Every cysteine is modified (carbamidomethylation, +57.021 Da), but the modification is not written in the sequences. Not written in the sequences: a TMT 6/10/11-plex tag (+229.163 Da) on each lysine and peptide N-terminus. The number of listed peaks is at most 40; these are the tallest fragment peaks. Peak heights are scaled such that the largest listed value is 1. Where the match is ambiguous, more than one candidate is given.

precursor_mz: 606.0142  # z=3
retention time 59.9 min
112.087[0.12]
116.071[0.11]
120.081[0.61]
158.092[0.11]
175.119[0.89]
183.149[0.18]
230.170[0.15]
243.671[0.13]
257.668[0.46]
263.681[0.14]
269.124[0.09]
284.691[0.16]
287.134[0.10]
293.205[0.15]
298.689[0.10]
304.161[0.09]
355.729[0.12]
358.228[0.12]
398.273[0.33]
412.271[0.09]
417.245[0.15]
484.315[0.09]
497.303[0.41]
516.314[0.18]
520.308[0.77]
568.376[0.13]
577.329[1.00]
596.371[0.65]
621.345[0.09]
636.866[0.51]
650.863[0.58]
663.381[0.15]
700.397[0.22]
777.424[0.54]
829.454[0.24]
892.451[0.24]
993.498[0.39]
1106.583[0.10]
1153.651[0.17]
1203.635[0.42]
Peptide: QRVPITDNFVIER (prob. 0.99)
Modifications: only the fixed ones | Molecular formula: C78[13C]4H135N22[15N]O23 | Monoisotopic mass: 1815.0206 Da | Protein match: Large ribosomal subunit protein uL30 (RpL7, P32100) | Location: 168-180 | Species: Drosophila melanogaster
Identified fragments: 112.087 -> R-NH3 immonium | 120.081 -> F immonium | 158.092 -> y(1)-NH3 | 175.119 -> y(1) | 230.170 -> intact tag | 257.668 -> b(2) 2+ | 287.134 -> y(2)-NH3 | 298.689 -> b(3)-NH3 2+ | 304.161 -> y(2) | 355.729 -> b(4) 2+ | 358.228 -> b(1) | 412.271 -> b(5) 2+ | 417.245 -> y(3) | 497.303 -> b(2)-NH3 | 516.314 -> y(4) | 520.308 -> b(7) 2+ | 577.329 -> b(8) 2+ | 596.371 -> b(3)-NH3 | 650.863 -> b(9) 2+ | 663.381 -> y(5) | 700.397 -> b(10) 2+ | 777.424 -> y(6) | 892.451 -> y(7) | 993.498 -> y(8) | 1106.583 -> y(9) | 1153.651 -> b(8) | 1203.635 -> y(10)

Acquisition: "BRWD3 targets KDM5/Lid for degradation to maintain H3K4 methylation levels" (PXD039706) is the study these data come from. The sample under study is from Drosophila melanogaster. Sample details: material: embryos; time: 18-24 h after egg laying; extract: anti-HA immunoprecipitation; mixed conditions: BRWD3-HA IP and Oregon-R control IP, 3 replicates each. The protease used was trypsin. How were the spectra acquired? On Orbitrap Fusion, using HCD.